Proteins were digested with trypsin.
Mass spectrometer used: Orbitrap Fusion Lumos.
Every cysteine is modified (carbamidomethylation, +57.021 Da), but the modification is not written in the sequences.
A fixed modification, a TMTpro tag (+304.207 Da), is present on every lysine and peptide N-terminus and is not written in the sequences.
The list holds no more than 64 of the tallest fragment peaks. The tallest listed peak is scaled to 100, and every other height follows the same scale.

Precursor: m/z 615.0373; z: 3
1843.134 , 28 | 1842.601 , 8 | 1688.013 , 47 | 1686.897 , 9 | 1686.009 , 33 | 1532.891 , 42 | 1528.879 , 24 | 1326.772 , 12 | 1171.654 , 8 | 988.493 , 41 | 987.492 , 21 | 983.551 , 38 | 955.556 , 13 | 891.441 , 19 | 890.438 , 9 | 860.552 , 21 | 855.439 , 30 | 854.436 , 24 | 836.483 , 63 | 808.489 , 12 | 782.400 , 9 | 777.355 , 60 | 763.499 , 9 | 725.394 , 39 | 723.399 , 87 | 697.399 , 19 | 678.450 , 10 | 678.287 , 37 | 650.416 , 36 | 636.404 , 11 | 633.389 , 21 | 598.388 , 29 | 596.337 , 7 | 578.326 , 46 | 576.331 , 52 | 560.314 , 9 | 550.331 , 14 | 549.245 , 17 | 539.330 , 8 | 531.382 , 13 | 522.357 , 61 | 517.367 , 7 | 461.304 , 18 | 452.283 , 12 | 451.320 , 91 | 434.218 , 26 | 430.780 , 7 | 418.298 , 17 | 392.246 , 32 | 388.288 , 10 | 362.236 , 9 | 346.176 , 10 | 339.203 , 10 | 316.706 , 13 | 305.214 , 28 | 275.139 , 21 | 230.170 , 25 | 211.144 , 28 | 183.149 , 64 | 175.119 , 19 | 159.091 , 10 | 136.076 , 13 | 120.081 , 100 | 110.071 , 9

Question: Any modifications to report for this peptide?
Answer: Yes. On the peptide: deamidation on N3.

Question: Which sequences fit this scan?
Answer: GVN(deam)FLFPIQAK (confidence 99%)

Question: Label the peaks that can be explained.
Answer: {"immonium F": 120.081, "tag ion": 305.214, "int. PIQ": 339.203, "b1": 362.236, "y5(2+)": 430.780, "y1": 451.320, "b2": 461.304, "y2": 522.357, "b3": 576.331, "y3-NH3": 633.389, "y3": 650.416, "b4": 723.399, "y4": 763.499, "a5": 808.489, "b5": 836.483, "y5": 860.552, "a6": 955.556, "b6": 983.551}

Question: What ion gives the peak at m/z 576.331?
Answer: m/z 576.331 is due to b3, that is, the first 3 residues (GVN), charge 1+.

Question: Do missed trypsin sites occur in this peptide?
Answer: No missed sites.

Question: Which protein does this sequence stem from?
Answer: Nucleolar RNA helicase 2 (Ddx21, Q9JIK5), residues 277 to 287.